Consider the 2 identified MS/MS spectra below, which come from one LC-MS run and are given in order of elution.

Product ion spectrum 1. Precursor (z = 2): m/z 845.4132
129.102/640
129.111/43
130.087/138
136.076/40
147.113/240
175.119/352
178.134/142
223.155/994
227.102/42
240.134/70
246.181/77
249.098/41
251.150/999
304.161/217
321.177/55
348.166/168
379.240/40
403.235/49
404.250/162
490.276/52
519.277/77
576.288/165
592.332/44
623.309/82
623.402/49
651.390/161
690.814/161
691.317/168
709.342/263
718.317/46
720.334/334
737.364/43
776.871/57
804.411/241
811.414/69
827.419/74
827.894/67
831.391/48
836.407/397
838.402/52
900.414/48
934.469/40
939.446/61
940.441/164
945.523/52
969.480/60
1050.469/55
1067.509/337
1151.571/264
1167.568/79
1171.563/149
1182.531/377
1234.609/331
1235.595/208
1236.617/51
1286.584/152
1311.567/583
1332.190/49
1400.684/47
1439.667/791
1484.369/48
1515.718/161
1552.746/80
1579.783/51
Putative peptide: HLKEDQTEYLEER
Estimated confidence: almost certain, 99%
Other contenders: none in contention
Calculated mass: 1688.8006 Da
Fragment assignments:
129.102/640 ?
129.111/43 ?
130.087/138 ?
136.076/40 imm(Y)
147.113/240 ?
175.119/352 y1+
178.134/142 ?
223.155/994 a2+
227.102/42 ?
240.134/70 ?
246.181/77 ?
249.098/41 ?
251.150/999 b2+
304.161/217 y2+
321.177/55 ?
348.166/168 ?
379.240/40 b3+
403.235/49 ?
404.250/162 ?
490.276/52 b4-H2O+
519.277/77 ?
576.288/165 ?
592.332/44 ?
623.309/82 b5+
623.402/49 ?
651.390/161 ?
690.814/161 ?
691.317/168 ?
709.342/263 y5+
718.317/46 ?
720.334/334 y11++
737.364/43 ?
776.871/57 y12++
804.411/241 ?
811.414/69 ?
827.419/74 ?
827.894/67 ?
831.391/48 ?
836.407/397 prec-H2O++
838.402/52 y6+
900.414/48 ?
934.469/40 ?
939.446/61 y7+
940.441/164 ?
945.523/52 ?
969.480/60 ?
1050.469/55 y8-NH3+
1067.509/337 y8+
1151.571/264 ?
1167.568/79 ?
1171.563/149 ?
1182.531/377 y9+
1234.609/331 ?
1235.595/208 ?
1236.617/51 ?
1286.584/152 ?
1311.567/583 y10+
1332.190/49 ?
1400.684/47 ?
1439.667/791 y11+
1484.369/48 ?
1515.718/161 b12+
1552.746/80 y12+
1579.783/51 ?

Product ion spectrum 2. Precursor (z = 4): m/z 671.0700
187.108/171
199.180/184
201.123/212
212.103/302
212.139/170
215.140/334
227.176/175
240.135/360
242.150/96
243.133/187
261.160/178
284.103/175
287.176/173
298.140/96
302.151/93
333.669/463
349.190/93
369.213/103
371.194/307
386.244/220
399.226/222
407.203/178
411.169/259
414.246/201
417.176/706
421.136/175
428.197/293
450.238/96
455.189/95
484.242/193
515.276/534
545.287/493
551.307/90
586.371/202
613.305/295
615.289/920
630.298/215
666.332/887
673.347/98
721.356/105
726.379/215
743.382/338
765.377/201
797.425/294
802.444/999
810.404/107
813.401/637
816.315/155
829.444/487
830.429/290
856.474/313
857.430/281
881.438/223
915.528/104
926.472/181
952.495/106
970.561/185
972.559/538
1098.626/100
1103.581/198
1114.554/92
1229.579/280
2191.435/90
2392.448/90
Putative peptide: RGSIHDFPGFDPNQDAEALYTAMK with an M+1 precursor
Estimated confidence: highly likely, 85%
Other contenders: none in contention
Calculated mass: 2679.2388 Da | Protein's organism: Homo sapiens
Fragment assignments:
187.108/171 ?
199.180/184 ?
201.123/212 ?
212.103/302 ?
212.139/170 ?
215.140/334 ?
227.176/175 ?
240.135/360 ?
242.150/96 ?
243.133/187 ?
261.160/178 ?
284.103/175 ?
287.176/173 ?
298.140/96 ?
302.151/93 int(FPG)
333.669/463 b6++
349.190/93 y3+
369.213/103 ?
371.194/307 ?
386.244/220 ?
399.226/222 ?
407.203/178 b7++
411.169/259 ?
414.246/201 b4+
417.176/706 int(DFPG)
421.136/175 ?
428.197/293 ?
450.238/96 y4+
455.189/95 int(DPNQ)
484.242/193 b9++
515.276/534 ?
545.287/493 ?
551.307/90 b5+
586.371/202 ?
613.305/295 y5+
615.289/920 b11++
630.298/215 ?
666.332/887 b6+
673.347/98 ?
721.356/105 ?
726.379/215 y6+
743.382/338 ?
765.377/201 ?
797.425/294 y7+
802.444/999 ?
810.404/107 ?
813.401/637 b7+
816.315/155 ?
829.444/487 ?
830.429/290 ?
856.474/313 ?
857.430/281 ?
881.438/223 ?
915.528/104 ?
926.472/181 y8+
952.495/106 ?
970.561/185 ?
972.559/538 ?
1098.626/100 ?
1103.581/198 ?
1114.554/92 b10+
1229.579/280 b11+
2191.435/90 ?
2392.448/90 ?

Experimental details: Taxon: Homo sapiens. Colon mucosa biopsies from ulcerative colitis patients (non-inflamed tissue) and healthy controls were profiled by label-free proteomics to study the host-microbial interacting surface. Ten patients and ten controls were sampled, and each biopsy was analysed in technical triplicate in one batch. Precursors were fragmented using HCD.